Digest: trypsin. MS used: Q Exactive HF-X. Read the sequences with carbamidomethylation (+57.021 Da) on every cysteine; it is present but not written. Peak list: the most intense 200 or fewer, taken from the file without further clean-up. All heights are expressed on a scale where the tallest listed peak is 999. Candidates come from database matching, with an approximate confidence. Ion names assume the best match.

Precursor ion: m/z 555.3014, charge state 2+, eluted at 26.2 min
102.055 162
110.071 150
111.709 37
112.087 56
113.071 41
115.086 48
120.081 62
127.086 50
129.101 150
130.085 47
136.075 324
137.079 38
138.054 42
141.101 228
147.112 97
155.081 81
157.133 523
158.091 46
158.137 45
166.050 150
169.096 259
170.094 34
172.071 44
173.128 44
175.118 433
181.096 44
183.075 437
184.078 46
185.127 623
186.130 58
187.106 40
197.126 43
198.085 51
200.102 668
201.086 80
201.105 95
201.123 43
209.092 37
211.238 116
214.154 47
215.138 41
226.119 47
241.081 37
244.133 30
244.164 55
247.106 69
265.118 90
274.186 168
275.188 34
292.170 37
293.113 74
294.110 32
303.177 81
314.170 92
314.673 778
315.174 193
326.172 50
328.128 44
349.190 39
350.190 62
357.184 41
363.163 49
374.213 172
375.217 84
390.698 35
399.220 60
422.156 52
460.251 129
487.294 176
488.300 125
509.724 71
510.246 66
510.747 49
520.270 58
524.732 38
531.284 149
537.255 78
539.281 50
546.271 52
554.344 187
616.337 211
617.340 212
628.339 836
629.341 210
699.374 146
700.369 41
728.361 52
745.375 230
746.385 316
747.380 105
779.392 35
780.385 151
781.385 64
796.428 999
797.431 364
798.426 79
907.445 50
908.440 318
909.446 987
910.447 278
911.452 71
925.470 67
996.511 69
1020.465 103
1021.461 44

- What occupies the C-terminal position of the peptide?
  Arginine (R).

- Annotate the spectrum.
  175.12: y1 | 274.19: y2 | 460.25: y4 | 531.28: y5 | 628.34: y6 | 314.67: y6^2 | 699.37: y7 | 350.19: y7^2 | 796.43: y8 | 925.47: y9 | 996.51: y10 | 185.13: b2 | 314.17: b3 | 158.09: y1-NH3 | 908.44: y9-NH3 | 157.13: a2 | 141.10: PA-CO internal | 169.10: PA internal | 183.08: AE-H2O internal | 201.09: AE internal | 226.12: PAG internal | 102.06: Imm-E | 112.09: Imm-R-NH3 | 158.14: a2+i | 184.08: AE-H2O internal+i | 186.13: b2+i | 275.19: y2+i | 315.17: y6^2+i | 629.34: y6+i | 797.43: y8+i

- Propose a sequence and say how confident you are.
  LAEPAPAGEVR (99%)
Likely co-fragmented peptide: AQYEEIAQR, 2+, precursor 554.28. Ions: 200.10: b2 | 303.18: y2 | 363.16: b3 | 374.21: y3 | 487.29: y4 | 616.34: y5 | 745.38: y6